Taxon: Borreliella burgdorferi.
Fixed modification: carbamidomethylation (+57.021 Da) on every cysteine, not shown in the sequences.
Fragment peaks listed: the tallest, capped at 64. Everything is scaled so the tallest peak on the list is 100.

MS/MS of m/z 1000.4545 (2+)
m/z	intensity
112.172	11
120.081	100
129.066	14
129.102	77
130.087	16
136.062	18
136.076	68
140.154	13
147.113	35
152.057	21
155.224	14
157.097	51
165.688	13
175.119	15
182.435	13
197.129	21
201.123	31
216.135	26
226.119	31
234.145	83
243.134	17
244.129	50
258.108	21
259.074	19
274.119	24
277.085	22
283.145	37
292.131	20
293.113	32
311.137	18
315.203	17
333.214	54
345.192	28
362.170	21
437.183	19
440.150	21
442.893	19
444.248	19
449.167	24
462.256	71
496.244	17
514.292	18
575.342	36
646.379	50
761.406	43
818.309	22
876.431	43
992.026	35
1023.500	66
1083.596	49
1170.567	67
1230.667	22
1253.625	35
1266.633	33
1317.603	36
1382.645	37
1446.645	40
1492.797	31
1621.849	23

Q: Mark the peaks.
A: 120.081 is imm(F), 234.145 is y2, 129.102 is a2, 462.256 is y4, 136.076 is imm(Y), 1170.567 is y10, 1023.500 is y9, 333.214 is y3, 157.097 is b2, 244.129 is b3, 646.379 is y6, 876.431 is y8, 761.406 is y7, 1446.645 is y12, 1382.645 is y12-CH4SO, 283.145 is int(FY-CO), 575.342 is y5, 1317.603 is y11, 147.113 is y1, 293.113 is int(YE), 226.119 is b3-H2O, 216.135 is a3, 449.167 is int(FDDA), 274.119 is int(GSF-H2O), 277.085 is int(EM(+15.99)), 440.150 is int(YEM(+15.99)), 292.131 is int(GSF), 444.248 is y4-H2O, 259.074 is int(EM(+15.99)-H2O), 311.137 is int(FY), 315.203 is y3-H2O, 243.134 is int(IE), 130.087 is y1-NH3

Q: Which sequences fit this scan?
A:
1) VGSFYEM(+15.99)FFDDAIEVSK, 99%

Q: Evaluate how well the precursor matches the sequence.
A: The theoretical m/z is 1000.4533, which gives an error of +1.2 ppm.

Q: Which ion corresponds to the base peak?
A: The peak at m/z 120.081 is the ion imm(F), which here means the immonium ion of phenylalanine.

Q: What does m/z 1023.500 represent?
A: For m/z 1023.500, the assignment is y9: the last 9 residues (FDDAIEVSK), charge 1+.